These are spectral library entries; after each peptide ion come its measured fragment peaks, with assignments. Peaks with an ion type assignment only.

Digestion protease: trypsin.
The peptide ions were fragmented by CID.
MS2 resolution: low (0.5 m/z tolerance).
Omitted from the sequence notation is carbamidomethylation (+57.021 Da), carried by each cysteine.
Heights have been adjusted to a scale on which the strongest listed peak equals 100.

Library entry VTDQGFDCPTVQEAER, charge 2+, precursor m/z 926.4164
ion at 1477.7, 8 b13
ion at 1409.7, 22 y12 M+1
ion at 1408.6, 41 y12
ion at 1352.6, 13 y11 M+1
ion at 1351.7, 23 y11
ion at 1221.7, 11 b11 M+1
ion at 1220.5, 28 b11
ion at 1205.5, 50 y10 M+1
ion at 1204.5, 85 y10
ion at 1203.6, 9 b11-H2O M+1
ion at 1202.5, 20 b11-H2O
ion at 1090.5, 40 y9 M+1
ion at 1089.5, 100 y9
ion at 930.5, 27 y8 M+1
ion at 929.5, 64 y8
ion at 832.6, 12 y7
ion at 769.0, 34 y13^2
ion at 763.4, 27 b7
ion at 732.4, 8 y6 M+1
ion at 731.4, 22 y6
ion at 705.1, 11 y12^2
ion at 648.3, 9 b6
ion at 633.4, 21 y5 M+1
ion at 632.3, 95 y5
ion at 630.3, 10 b6-H2O
ion at 614.3, 18 y5-H2O
ion at 505.4, 9 y4 M+1
ion at 504.4, 22 y4
ion at 375.2, 13 y3
ID confidence: 0.99

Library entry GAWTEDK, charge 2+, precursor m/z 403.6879
ion at 679.3, 25 y5 M+1
ion at 678.3, 100 y5
ion at 661.2, 8 b6 M+1
ion at 660.3, 18 b6
ion at 527.2, 6 b5-H2O
ion at 493.2, 8 y4 M+1
ion at 492.2, 76 y4
ion at 416.2, 5 b4
ion at 391.3, 5 y3
ion at 315.2, 12 b3
ion at 262.2, 17 y2
ion at 159.1, 15 imm. W
ion at 147.1, 3 y1
ion at 130.0, 14 y1-NH3
ion at 129.0, 12 b2
ID confidence: 0.99

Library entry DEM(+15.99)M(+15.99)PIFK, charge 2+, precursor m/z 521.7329
ion at 896.4, 17 b7
ion at 799.4, 16 y6 M+1
ion at 798.4, 100 y6
ion at 749.3, 50 b6
ion at 731.4, 11 b6-H2O
ion at 652.3, 15 y5 M+1
ion at 651.3, 60 y5
ion at 504.3, 12 y4
ion at 393.3, 10 b3 M+1
ion at 392.2, 33 b3
ion at 374.2, 20 b3-H2O
ion at 294.2, 41 y2
ion at 245.1, 19 b2
ion at 217.2, 11 a2
ID confidence: 0.98

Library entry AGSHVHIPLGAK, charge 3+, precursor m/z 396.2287
ion at 702.3, 12 b7
ion at 598.4, 5 y6
ion at 590.2, 9 b6 M+1
ion at 589.2, 46 b6
ion at 571.2, 5 b6-H2O
ion at 558.5, 32 y11^2
ion at 530.0, 39 y10^2
ion at 485.3, 100 y5
ion at 467.3, 4 y5-H2O
ion at 243.3, 29 y5^2
ion at 147.1, 10 y1
ID confidence: 0.99

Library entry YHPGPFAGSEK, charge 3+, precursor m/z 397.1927
ion at 699.4, 22 b6
ion at 638.3, 9 y6
ion at 492.3, 15 y5 M+1
ion at 491.2, 85 y5
ion at 445.5, 36 y9^2
ion at 421.3, 18 y4 M+1
ion at 420.3, 100 y4
ion at 414.4, 10 b8^2
ion at 403.3, 17 y4-NH3
ion at 402.2, 10 y4-H2O
ion at 246.3, 24 y5^2
ion at 110.2, 8 imm. H
ID confidence: 0.98